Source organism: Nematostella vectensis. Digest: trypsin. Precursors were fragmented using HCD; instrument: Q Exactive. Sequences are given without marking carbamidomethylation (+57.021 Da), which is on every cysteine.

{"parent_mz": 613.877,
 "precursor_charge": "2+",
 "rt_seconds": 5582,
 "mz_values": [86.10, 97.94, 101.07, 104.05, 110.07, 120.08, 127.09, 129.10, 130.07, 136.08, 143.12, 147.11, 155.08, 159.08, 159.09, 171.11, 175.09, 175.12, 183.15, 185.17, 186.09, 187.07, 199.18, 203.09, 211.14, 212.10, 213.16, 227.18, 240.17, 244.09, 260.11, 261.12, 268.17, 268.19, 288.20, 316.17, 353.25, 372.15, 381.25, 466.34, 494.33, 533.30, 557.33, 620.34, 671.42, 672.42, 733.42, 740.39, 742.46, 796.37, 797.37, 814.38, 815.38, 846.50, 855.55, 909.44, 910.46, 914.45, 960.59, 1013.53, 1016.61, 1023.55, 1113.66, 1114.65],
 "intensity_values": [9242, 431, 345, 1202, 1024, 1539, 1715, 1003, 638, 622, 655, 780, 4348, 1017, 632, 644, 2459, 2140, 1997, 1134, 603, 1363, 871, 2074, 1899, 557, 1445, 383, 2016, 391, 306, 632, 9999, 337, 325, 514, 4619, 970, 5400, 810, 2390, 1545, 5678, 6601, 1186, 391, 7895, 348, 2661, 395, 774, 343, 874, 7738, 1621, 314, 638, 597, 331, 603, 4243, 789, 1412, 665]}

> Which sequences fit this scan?
IPGIIISASSIR
Estimated confidence: almost certain

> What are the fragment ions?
{"175.12": "y1", "288.20": "y2", "533.30": "y5", "620.34": "y6", "733.42": "y7", "846.50": "y8", "1016.61": "y10", "1113.66": "y11", "557.33": "y11²⁺", "211.14": "b2", "268.17": "b3", "381.25": "b4", "494.33": "b5", "183.15": "a2", "240.17": "a3", "353.25": "a4", "466.34": "a5", "127.09": "internal PG-CO", "143.12": "internal GI-CO", "155.08": "internal PG", "159.08": "internal SA", "171.11": "internal GI", "199.18": "internal II-CO", "227.18": "internal II", "86.10": "imm. L/I"}

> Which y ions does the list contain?
y1, y2, y5, y6, y7, y8, y10 and y11.

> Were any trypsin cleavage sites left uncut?
It has none.